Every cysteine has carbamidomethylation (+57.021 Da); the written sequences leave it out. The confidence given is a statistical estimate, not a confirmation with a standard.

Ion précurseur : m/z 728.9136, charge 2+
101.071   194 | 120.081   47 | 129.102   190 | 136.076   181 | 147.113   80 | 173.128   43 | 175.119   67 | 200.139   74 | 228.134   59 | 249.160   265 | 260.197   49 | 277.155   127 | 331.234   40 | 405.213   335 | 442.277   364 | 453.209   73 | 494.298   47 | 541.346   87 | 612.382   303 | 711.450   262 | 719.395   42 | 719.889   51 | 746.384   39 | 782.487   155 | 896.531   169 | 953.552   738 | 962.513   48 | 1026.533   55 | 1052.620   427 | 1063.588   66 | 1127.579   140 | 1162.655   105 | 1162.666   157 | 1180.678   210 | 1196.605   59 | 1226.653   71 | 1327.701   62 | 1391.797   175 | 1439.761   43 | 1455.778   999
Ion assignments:
imm Q	101.071
imm Y	136.076
y1+	175.119
internal QV-CO	200.139
internal QV	228.134
a2+	249.160
b2+	277.155
b3+	405.213
y4+	442.277
y5+	541.346
y6+	612.382
y7+	711.450
b7+	746.384
y8+	782.487
y9+	896.531
y10+	953.552
y11+	1052.620
y12+	1180.678
Peptide matches: {"YIQVGNAVAVPVAR": 0.99}
Mods: none
Formula: C66H109N19O18
Bond coverage: 10 of 13
Order taken from the database: Y1-I2, P11-A13

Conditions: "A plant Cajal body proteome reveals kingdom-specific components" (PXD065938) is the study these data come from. Sample source (organism): Nicotiana benthamiana. Sample details: material: leaf nuclear fractions and isolated Cajal bodies; extract: fluorescence-activated sorted nuclei and particles, crosslink reversed; method: label-free, Orbitrap Exploris 480, top20 HCD; pooled peak list. The protein sample was treated with trypsin for digestion. These are deconvoluted peaks, so an ion of higher charge, the precursor included, can appear at its 1+ m/z.